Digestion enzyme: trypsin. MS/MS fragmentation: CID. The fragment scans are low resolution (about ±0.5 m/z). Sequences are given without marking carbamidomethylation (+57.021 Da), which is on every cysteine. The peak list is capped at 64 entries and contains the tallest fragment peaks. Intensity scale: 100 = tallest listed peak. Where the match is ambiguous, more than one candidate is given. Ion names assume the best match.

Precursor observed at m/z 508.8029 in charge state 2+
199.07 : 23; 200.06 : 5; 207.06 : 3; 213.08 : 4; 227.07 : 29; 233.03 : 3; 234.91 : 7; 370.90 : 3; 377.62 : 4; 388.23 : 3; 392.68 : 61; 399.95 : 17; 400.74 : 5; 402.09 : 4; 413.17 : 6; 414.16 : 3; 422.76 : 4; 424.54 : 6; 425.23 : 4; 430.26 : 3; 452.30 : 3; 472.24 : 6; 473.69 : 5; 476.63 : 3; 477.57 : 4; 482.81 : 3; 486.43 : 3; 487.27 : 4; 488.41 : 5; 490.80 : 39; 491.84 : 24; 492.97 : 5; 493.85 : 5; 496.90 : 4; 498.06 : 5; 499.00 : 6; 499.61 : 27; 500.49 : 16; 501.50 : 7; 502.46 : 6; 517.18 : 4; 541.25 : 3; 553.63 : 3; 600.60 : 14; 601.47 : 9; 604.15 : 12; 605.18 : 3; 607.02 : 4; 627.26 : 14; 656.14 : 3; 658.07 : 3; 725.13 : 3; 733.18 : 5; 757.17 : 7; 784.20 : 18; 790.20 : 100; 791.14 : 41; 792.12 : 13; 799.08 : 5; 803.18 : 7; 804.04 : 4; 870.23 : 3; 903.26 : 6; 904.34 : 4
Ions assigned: 430.26 is y_4, 517.18 is y_5, 604.15 is y_6, 733.18 is y_7, 790.20 is y_8, 227.07 is b_2, 870.23 is b_9, 199.07 is a_2, 499.61 is prec-H2O^2, 605.18 is y_6 M+1, 791.14 is y_8 M+1
Best hit: ILGESSVIAK - low or LLGELKTDK - very low or LLESGSIVAK - very low
The evidence is split between these peptides.
Neutral mass: 1015.591 Da